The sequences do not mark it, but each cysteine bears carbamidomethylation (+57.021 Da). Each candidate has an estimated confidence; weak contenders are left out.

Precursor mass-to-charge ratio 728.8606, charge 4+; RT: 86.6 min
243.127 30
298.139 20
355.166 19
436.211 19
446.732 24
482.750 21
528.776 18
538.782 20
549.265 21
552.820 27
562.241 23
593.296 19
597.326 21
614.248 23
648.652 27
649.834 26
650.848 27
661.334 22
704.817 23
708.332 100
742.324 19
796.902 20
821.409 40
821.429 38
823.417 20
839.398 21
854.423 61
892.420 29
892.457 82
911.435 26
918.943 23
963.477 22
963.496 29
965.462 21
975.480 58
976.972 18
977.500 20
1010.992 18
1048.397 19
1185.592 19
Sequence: AADHLEALAAIEDFFLEHEALGISMAK [good]
PTMs: none
Formula: C131H202N32O41S
Precursor error: -10.1 ppm
Intensity explained: 49%
Taxon: Homo sapiens
Peaks accounted for: y10++ at 528.776, y11 at 1185.592, y11++ at 593.296, y12++ at 649.834, y14++ at 796.902, y15++ at 854.423, y16++ at 918.943, y17++ at 975.480, y18++ at 1010.992, b7 at 708.332, b8 at 821.409, b9 at 892.457, b9++ at 446.732, b10 at 963.496, b11++ at 538.782

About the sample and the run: Source species: Homo sapiens. Experimental condition: material: esophagogastric junction tissue. Proteins were proteolysed with trypsin. The instrument in this experiment was autoflex.